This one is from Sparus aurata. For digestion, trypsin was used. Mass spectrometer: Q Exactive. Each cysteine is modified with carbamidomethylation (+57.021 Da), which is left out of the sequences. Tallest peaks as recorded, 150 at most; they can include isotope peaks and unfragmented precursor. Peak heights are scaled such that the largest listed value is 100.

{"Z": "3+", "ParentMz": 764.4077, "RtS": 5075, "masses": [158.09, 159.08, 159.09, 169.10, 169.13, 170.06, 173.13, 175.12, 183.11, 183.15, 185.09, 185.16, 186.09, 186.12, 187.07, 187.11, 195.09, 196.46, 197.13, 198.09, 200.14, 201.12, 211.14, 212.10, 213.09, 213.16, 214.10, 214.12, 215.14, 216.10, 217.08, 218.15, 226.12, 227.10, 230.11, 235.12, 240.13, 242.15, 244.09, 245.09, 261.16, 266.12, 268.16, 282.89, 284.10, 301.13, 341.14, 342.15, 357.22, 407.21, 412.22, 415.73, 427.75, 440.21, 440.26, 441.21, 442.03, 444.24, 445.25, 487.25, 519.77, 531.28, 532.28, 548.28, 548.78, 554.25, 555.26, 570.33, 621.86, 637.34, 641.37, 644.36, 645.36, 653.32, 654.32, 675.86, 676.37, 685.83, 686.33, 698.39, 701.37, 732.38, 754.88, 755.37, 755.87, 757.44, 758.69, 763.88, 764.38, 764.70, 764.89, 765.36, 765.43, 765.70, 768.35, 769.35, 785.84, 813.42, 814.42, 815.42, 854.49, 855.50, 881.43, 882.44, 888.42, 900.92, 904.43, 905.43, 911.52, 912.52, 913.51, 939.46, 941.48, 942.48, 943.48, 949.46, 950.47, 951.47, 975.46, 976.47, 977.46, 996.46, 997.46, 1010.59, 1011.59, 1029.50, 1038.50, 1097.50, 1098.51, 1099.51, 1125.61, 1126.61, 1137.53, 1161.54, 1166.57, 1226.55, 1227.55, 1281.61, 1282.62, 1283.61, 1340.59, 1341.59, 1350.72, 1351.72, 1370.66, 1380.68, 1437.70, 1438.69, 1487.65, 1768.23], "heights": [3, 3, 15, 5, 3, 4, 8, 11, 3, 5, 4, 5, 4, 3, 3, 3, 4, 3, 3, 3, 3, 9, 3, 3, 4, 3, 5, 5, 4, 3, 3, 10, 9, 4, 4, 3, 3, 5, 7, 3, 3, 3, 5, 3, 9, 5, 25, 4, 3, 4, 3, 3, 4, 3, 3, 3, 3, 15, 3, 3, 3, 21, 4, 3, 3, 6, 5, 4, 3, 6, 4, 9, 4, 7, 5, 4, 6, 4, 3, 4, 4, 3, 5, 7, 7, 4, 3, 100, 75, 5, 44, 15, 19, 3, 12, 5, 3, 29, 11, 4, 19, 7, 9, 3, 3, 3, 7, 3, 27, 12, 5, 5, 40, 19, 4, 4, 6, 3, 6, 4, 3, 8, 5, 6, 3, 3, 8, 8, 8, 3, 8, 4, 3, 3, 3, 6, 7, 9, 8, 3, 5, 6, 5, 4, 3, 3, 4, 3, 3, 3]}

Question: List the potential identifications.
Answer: SLRVNAGDQPGADVGPLISPEAK
How sure: 0.99

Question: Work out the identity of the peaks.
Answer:
218.15,y2
444.24,y4
531.28,y5
644.36,y6
757.44,y7
854.49,y8
427.75,y8++
911.52,y9
1010.59,y10
1125.61,y11
1350.72,y14
675.86,y14++
201.12,b2
357.22,b3
570.33,b5
641.37,b6
698.39,b7
813.42,b8
407.21,b8++
941.48,b9
519.77,b10++
548.28,b11++
1281.61,b13
1380.68,b14
1437.70,b15
200.14,y2-H2O
183.11,b2-H2O
173.13,a2
158.09,internal-NA-CO
159.08,internal-AD-CO
183.15,internal-PL-CO
185.09,internal-SP
186.09,internal-NA
186.12,internal-VN-CO
187.07,internal-AD
211.14,internal-PL
214.12,internal-VN
216.10,internal-DQ-CO
226.12,internal-QP
227.10,internal-PE
244.09,internal-DQ
268.16,internal-GPL
341.14,internal-DQP
440.21,internal-PGADV
245.09,internal-DQ isotope
342.15,internal-DQP isotope
445.25,y4 isotope
532.28,y5 isotope
548.78,b11++ isotope
645.36,y6 isotope
676.37,y14++ isotope
814.42,b8 isotope
815.42,b8 2nd isotope
855.50,y8 isotope
912.52,y9 isotope
913.51,y9 2nd isotope
942.48,b9 isotope
943.48,b9 2nd isotope
1011.59,y10 isotope
1126.61,y11 isotope
1282.62,b13 isotope
1351.72,y14 isotope
Likely interfering peptide: WNETDLDVSYER, 2+, precursor 763.84. Ions: y1 175.12, b2 301.13, y4 554.25, y5 653.32, y6 768.35, y7 881.43, y8 996.46, y9 1097.50, y10 1226.55, y11 1340.59